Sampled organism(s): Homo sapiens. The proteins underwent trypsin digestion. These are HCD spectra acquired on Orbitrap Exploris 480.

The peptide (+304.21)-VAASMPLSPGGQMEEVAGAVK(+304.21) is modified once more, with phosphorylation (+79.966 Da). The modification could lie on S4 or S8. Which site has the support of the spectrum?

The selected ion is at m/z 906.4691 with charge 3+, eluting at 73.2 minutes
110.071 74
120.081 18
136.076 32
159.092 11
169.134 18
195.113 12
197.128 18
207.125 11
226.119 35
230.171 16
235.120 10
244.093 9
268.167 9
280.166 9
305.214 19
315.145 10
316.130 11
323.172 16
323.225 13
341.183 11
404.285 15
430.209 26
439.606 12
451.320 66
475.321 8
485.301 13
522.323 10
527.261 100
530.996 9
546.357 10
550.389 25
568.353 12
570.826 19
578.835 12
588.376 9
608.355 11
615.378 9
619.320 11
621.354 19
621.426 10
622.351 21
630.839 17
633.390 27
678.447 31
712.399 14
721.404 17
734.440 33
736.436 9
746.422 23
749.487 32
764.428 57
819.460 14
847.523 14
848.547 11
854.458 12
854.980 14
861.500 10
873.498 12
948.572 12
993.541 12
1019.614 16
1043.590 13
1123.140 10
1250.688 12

The signal assigned to b4 at 633.390 and b5 at 764.428 is compatible with S8 and not with S4. The site is S8, and the peptide is written (+304.21)-VAASMPLS(+79.97)PGGQMEEVAGAVK(+304.21).

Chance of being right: 0.99
Interpreted peaks: 305.214 intact tag, 404.285 b1, 451.320 y1, 475.321 b2, 546.357 b3, 550.389 y2, 615.378 b4-H2O, 621.426 y3, 633.390 b4, 678.447 y4, 736.436 a5, 746.422 b5-H2O, 749.487 y5, 764.428 b5, 848.547 y6, 1043.590 b8-H3PO4